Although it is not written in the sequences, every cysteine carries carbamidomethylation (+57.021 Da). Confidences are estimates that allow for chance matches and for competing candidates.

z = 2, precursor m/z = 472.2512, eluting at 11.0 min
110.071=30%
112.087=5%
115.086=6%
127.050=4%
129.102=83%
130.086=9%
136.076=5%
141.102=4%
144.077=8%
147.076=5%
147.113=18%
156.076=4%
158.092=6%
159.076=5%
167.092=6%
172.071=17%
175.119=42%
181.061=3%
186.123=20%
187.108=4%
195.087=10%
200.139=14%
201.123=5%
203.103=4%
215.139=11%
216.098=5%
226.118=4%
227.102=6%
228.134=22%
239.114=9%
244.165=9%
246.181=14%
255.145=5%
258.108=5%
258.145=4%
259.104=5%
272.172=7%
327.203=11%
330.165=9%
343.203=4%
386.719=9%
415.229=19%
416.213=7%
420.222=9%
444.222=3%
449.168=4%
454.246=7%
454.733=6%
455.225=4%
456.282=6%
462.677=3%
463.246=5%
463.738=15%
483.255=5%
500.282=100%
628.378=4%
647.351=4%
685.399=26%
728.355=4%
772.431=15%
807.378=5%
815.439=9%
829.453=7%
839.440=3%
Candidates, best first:
1) NGSGKPIDR, 99%
Mods: none; Elemental formula: C38H66N14O14; Precursor error: -0.5 ppm; Explained intensity: 44%; Cleavages seen: 6 of 8; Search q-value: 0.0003; From protein: V-type proton ATPase subunit B, brain isoform (ATP6V1B2, P31408); Peptide ends: one end was not made by the enzyme; Residues the ladder does not order: P6-D8
Assignments:
* 175.119 = y1
* 500.282 = y4
* 628.378 = y5
* 685.399 = y6
* 343.203 = y6^2
* 772.431 = y7
* 386.719 = y7^2
* 829.453 = y8
* 415.229 = y8^2
* 172.071 = b2
* 259.104 = b3
* 444.222 = b5
* 158.092 = y1-NH3
* 483.255 = y4-NH3
* 144.077 = a2
* 463.246 = p-H2O^2
* 463.738 = p-NH3^2
* 186.123 = internal GK
* 112.087 = Imm-R-NH3

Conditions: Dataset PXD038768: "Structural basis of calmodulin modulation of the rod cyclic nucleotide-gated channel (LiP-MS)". Taxonomy: Bos taurus. Experimental condition: material: rod outer segment membranes. The protease used was trypsin. Note that the data were acquired on Orbitrap Exploris 480 with HCD fragmentation.